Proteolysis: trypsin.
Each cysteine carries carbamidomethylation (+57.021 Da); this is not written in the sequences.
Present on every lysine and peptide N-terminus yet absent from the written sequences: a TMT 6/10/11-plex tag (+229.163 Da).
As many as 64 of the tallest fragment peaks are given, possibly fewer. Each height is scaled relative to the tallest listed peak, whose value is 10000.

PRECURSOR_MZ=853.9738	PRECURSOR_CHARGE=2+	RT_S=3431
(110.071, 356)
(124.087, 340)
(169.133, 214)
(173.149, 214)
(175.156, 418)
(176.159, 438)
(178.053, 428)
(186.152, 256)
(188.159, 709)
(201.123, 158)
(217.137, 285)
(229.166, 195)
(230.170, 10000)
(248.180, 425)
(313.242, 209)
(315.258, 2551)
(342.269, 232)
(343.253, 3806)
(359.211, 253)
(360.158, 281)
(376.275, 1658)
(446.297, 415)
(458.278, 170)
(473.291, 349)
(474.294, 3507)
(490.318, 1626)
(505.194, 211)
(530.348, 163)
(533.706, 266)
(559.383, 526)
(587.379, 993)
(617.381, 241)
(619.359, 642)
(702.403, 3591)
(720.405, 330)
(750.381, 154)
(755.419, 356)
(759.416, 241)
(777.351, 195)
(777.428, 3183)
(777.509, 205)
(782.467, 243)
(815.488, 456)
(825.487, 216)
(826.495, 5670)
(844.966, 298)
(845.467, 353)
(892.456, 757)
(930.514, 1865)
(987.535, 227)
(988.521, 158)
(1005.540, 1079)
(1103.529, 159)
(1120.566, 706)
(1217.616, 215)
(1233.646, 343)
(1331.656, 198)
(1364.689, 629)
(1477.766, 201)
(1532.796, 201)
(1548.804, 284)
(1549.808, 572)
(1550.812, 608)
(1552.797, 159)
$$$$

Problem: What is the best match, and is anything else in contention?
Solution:
  IMIDLDGTENK, probability 99%

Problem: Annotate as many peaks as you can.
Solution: 230.170 intact tag, 343.253 b1, 702.403 b4, 474.294 b2, 777.428 y5, 315.258 a1, 930.514 b6, 376.275 y1, 490.318 y2, 1005.540 y7, 587.379 b3, 892.456 y6, 1120.566 y8, 619.359 y3, 1364.689 y10, 559.383 a3, 815.488 b5, 446.297 a2, 845.467 precursor-H2O(2+) 13C, 473.291 y2-NH3, 1233.646 y9, 720.405 y4, 844.966 precursor-H2O(2+), 360.158 internal MID, 759.416 y5-H2O, 987.535 b7, 1217.616 b9, 1103.529 y8-NH3, 988.521 y7-NH3

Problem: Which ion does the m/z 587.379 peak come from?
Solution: m/z 587.379 is labelled b3, which refers to the first 3 residues (IMI), charge 1+.

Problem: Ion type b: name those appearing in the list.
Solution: b1, b2, b3, b4, b5, b6, b7 and b9.